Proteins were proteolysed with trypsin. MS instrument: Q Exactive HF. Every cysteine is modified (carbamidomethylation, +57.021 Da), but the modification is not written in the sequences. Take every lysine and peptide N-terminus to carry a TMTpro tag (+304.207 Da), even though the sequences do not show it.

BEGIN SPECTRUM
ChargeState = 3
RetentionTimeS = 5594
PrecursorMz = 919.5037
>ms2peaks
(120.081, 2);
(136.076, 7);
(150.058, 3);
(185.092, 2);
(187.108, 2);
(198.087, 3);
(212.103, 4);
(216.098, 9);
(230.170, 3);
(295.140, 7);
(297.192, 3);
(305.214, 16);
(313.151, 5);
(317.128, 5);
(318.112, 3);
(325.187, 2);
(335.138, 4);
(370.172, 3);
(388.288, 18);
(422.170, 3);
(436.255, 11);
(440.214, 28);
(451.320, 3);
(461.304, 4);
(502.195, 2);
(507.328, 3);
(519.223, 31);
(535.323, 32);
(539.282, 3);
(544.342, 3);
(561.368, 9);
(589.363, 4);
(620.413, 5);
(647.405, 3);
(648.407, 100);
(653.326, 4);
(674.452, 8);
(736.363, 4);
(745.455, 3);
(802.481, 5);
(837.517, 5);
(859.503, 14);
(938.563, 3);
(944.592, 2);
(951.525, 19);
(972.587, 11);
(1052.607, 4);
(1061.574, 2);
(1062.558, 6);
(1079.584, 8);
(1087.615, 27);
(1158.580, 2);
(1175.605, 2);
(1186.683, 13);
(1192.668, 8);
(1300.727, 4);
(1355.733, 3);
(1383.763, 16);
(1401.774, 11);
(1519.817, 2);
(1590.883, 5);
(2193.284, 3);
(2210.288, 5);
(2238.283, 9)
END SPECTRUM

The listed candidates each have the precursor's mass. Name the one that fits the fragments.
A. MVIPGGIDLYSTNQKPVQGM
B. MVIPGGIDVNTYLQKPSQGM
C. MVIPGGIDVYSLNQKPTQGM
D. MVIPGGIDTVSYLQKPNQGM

Option B, MVIPGGIDVNTYLQKPSQGM.

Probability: 0.99
Peak annotations: {"150.058": "y1", "335.138": "y3", "422.170": "y4", "519.223": "y5", "951.525": "y6", "1079.584": "y7", "1192.668": "y8", "1355.733": "y9", "436.255": "b1", "535.323": "b2", "648.407": "b3", "745.455": "b4", "802.481": "b5", "859.503": "b6", "972.587": "b7", "1087.615": "b8", "1186.683": "b9", "1300.727": "b10", "1401.774": "b11", "2238.283": "b15", "317.128": "y3-H2O", "318.112": "y3-NH3", "502.195": "y5-NH3", "1061.574": "y7-H2O", "1062.558": "y7-NH3", "1383.763": "b11-H2O", "507.328": "a2", "620.413": "a3", "944.592": "a7", "2210.288": "a15", "185.092": "int(PS)", "198.087": "int(NT-H2O)", "212.103": "int(PGG)", "216.098": "int(NT)", "295.140": "int(PSQ-H2O)", "313.151": "int(PSQ)", "325.187": "int(IPGG)", "370.172": "int(PSQG)", "440.214": "int(PGGID)", "539.282": "int(PGGIDV)", "561.368": "int(QK)", "674.452": "int(LQK)", "837.517": "int(YLQK)", "136.076": "Imm-Y", "305.214": "whole tag"}